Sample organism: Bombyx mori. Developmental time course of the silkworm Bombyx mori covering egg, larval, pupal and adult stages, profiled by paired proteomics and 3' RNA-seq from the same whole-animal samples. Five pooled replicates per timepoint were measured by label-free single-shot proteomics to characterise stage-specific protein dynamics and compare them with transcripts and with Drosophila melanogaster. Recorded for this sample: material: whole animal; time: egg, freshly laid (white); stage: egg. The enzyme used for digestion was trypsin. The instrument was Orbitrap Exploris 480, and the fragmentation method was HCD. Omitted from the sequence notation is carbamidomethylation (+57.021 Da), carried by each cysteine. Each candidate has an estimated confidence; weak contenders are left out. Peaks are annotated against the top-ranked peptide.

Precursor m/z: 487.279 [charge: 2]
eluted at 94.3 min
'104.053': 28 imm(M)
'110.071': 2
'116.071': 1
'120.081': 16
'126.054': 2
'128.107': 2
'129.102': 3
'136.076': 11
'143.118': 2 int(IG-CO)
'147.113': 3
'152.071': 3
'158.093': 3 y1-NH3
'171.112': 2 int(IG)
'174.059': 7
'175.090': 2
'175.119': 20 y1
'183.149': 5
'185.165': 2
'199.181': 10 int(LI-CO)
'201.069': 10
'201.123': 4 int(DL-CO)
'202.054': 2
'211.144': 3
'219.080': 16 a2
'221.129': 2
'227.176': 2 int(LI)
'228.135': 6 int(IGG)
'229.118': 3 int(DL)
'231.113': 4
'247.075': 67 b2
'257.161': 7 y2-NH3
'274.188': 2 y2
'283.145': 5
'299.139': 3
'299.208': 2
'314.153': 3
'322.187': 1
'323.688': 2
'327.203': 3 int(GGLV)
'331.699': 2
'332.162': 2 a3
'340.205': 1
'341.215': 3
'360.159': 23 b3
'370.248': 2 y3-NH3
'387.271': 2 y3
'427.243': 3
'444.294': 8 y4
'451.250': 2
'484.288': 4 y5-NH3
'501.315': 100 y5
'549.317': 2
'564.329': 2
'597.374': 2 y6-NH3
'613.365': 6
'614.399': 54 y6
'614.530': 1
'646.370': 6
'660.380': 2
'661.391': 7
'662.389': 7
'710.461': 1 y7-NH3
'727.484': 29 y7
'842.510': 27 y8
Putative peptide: MDLIGGLVR (near certain)
Mods: none
Molecular formula: C42H76N12O12S
Explained intensity: 75%
Bonds covered: 8 of 8
Observed mass: 972.543 Da
Residues whose order the peaks leave open: none